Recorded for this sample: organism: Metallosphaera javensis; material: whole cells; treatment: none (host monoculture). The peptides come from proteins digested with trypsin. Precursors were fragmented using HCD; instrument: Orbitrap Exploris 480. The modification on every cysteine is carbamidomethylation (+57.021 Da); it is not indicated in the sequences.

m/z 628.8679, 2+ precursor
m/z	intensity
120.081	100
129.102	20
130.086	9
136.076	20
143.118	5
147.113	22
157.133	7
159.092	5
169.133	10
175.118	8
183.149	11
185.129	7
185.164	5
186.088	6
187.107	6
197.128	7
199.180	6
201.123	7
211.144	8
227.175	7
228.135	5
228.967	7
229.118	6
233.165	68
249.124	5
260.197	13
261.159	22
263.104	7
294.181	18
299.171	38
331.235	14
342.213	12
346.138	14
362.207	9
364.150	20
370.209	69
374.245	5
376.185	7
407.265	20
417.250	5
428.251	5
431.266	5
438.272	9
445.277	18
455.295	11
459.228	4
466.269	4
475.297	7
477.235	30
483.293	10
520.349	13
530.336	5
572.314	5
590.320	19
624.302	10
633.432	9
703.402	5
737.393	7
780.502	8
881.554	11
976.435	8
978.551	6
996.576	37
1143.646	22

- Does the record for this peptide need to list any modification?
  Negative.

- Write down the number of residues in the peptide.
  10 residues long.

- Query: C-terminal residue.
  Lysine [K].

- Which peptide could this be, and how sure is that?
  IFDTFLILFK, secure

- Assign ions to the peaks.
  147.113 y1; 294.181 y2; 407.265 y3; 520.349 y4; 633.432 y5; 780.502 y6; 881.554 y7; 996.576 y8; 1143.646 y9; 261.159 b2; 376.185 b3; 477.235 b4; 624.302 b5; 737.393 b6; 129.102 y1-H2O; 130.086 y1-NH3; 459.228 b4-H2O; 233.165 a2; 199.180 int(LI-CO); 227.175 int(LI); 249.124 int(TF); 263.104 int(FD); 346.138 int(FDT-H2O); 362.207 int(TFL); 364.150 int(FDT); 374.245 int(FLI); 120.081 F immonium

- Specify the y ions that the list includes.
  y1, y2, y3, y4, y5, y6, y7, y8 and y9.

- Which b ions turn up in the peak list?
  b2, b3, b4, b5 and b6.

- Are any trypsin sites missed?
  No missed cleavages.